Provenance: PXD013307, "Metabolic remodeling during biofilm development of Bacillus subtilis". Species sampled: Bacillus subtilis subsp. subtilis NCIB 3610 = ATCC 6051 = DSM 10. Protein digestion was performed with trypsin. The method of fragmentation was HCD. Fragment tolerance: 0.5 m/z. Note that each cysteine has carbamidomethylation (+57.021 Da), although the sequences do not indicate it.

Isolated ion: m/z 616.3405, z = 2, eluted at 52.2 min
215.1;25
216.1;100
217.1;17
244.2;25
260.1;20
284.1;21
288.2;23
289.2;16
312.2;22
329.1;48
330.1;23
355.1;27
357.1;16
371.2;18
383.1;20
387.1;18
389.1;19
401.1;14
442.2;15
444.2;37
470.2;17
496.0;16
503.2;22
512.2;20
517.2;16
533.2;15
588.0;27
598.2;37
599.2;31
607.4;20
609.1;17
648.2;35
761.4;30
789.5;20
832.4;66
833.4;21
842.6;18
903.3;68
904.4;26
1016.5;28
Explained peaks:
m/z 260.1: y2
m/z 389.1: y3
m/z 517.2: y4
m/z 648.2: y5
m/z 761.4: y6
m/z 832.4: y7
m/z 903.3: y8
m/z 1016.5: y9
m/z 216.1: b2
m/z 329.1: b3
m/z 371.2: y3-H2O
m/z 312.2: b3-NH3
m/z 383.1: b4-NH3
m/z 607.4: p-H2O++
m/z 833.4: y7 13C
m/z 904.4: y8 13C
Suggested sequence: TNLAALMQELK
Confidence: 0.99
Mods: none
Chemical formula: C53H94N14O17S
Precursor error: +1.8 ppm
Cleavages seen: 8 of 10
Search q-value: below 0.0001
Source protein: Phage-like element PBSX protein XkdE (xkdE, P54325)
Residues: 476-486
Observed mass: 1230.666 Da